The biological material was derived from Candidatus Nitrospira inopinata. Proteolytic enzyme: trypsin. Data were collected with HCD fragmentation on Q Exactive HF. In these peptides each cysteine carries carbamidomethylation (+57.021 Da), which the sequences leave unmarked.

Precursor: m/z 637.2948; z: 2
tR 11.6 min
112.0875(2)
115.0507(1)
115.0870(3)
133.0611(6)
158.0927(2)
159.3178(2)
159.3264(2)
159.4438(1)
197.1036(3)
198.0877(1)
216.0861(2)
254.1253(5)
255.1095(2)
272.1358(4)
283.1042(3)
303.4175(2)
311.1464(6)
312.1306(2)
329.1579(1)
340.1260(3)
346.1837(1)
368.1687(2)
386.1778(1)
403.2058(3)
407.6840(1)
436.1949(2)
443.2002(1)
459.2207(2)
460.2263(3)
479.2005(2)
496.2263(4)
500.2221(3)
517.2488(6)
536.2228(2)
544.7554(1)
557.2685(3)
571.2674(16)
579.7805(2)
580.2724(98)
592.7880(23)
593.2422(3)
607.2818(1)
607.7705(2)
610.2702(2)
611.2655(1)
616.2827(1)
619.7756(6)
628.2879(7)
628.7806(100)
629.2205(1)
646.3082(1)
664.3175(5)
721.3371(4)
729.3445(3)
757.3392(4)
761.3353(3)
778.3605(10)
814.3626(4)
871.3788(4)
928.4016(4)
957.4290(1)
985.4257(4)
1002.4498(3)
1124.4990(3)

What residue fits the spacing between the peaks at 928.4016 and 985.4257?
The residue matching the gap of 57.0241 is glycine (G), residue mass 57.0215.

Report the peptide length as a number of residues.
A total of 15 residues.

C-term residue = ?
Asparagine (N).

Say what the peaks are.
133.0611 (y1 +N), 346.1837 (y3 +GR), 403.2058 (y4 +G), 460.2263 (y5 +G), 517.2488 (y6 +G), 664.3175 (y7 +F), 721.3371 (y8 +G), 778.3605 (y9 +G), 283.1042 (b4), 340.1260 (b5 +G), 496.2263 (b6 +R), 610.2702 (b8 +GG), 757.3392 (b9 +F), 814.3626 (b10 +G), 407.6840 (b10^2+), 871.3788 (b11 +G), 436.1949 (b11^2+), 928.4016 (b12 +G), 985.4257 (b13 +G), 571.2674 (b14^2+ +R), 115.0507 (y1-H2O), 272.1358 (y2-NH3), 329.1579 (y3-NH3), 386.1778 (y4-NH3), 443.2002 (y5-NH3), 500.2221 (y6-NH3), 761.3353 (y9-NH3), 459.2207 (y10-NH3^2+), 544.7554 (y13-NH3^2+), 479.2005 (b6-NH3), 536.2228 (b7-NH3), 593.2422 (b8-NH3), 1124.4990 (b14-NH3), 198.0877 (a3), 255.1095 (a4), 312.1306 (a5), 729.3445 (a9), 957.4290 (a13), 628.2879 (precursor-H2O^2+), 628.7806 (precursor-NH3^2+), 112.0875 (imm R-NH3)

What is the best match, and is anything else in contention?
(-17.03)-QGGGGRGGFGGGGRN
Estimated confidence: 99%

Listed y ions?
y1, y3, y4, y5, y6, y7, y8 and y9.

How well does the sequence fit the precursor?
theoretical_mz=637.2927; error=+3.3 ppm.